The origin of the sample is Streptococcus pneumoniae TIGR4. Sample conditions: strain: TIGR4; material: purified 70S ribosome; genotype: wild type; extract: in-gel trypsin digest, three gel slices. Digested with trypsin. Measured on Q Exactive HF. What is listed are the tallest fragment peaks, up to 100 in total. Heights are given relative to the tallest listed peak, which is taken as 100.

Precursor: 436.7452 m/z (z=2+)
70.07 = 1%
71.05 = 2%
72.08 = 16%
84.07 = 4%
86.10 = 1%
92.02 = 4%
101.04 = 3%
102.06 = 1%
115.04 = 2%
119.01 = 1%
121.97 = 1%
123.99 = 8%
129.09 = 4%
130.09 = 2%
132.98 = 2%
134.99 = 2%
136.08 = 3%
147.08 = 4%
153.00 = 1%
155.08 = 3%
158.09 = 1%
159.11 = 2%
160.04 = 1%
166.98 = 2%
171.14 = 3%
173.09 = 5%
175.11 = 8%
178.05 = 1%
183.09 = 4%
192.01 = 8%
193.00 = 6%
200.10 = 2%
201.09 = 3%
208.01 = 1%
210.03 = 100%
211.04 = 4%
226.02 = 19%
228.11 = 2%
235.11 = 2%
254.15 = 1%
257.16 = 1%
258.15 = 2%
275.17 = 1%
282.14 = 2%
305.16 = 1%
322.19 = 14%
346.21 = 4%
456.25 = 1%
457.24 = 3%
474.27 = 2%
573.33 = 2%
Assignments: [(275.17, "y(2)"), (346.21, "y(3)"), (474.27, "y(4)"), (573.33, "y(5)"), (201.09, "b(2)"), (130.09, "y(1)-NH3"), (257.16, "y(2)-H2O"), (258.15, "y(2)-NH3"), (456.25, "y(4)-H2O"), (457.24, "y(4)-NH3"), (282.14, "b(3)-H2O"), (102.06, "a(1)"), (173.09, "a(2)"), (72.08, "immonium V")]
Leading candidate: EAVVQAQK
Reliability: 0.99
PTMs: none; Molecular formula: C37H65N11O13; Mass error: -0.6 ppm; Matched intensity: 17%; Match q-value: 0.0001; From protein: Membrane protein insertase YidC 2 (yidC2, Q97NI6); Position in protein: 250-257; Residues whose order the peaks leave open: E1-A2, Q7-K8